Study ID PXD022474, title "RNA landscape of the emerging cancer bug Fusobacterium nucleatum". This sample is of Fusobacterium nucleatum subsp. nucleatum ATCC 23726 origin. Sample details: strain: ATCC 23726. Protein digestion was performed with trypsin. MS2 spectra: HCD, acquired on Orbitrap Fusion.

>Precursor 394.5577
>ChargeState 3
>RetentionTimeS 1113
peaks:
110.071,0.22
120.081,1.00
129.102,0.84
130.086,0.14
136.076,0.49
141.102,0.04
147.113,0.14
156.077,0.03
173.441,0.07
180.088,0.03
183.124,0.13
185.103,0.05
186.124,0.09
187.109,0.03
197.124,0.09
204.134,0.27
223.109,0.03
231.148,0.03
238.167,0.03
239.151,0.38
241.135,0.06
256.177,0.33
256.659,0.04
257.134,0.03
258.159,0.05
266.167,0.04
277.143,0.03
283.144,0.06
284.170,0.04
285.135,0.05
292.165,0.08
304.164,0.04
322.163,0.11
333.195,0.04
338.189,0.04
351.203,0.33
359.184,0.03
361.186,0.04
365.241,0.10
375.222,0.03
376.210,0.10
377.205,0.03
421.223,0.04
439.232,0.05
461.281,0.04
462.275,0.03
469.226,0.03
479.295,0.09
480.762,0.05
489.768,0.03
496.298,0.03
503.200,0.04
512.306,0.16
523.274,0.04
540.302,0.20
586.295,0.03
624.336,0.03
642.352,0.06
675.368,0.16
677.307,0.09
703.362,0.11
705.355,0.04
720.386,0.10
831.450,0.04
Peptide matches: {"VRHFYKFGK": 0.99}
Modifications: none; Formula: C58H84N16O11; Intensity explained: 79%; Backbone bonds with an ion: 7 of 8; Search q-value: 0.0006; From protein: Major outer membrane protein (HMPREF0397_1003, D5RCR8); Neutral mass: 1180.651 Da; Order not shown by the fragments: V1-R2
Peak identities: immonium H 110.071 | b2-NH3^2 120.081 | y1-H2O 129.102 | y1-NH3 130.086 | immonium Y 136.076 | y1 147.113 | y2-H2O 186.124 | y2-NH3 187.109 | b3^2 197.124 | y2 204.134 | b2-H2O 238.167 | b2-NH3 239.151 | b2 256.177 | internal-HF 285.135 | internal-YK 292.165 | y3 351.203 | a3 365.241 | b3-H2O 375.222 | b3-NH3 376.210 | internal-FYK 439.232 | y4-NH3 462.275 | y4 479.295 | b7-H2O^2 480.762 | b7^2 489.768 | a4 512.306 | b4-NH3 523.274 | b4 540.302 | y5 642.352 | a5 675.368 | b5 703.362 | b6 831.450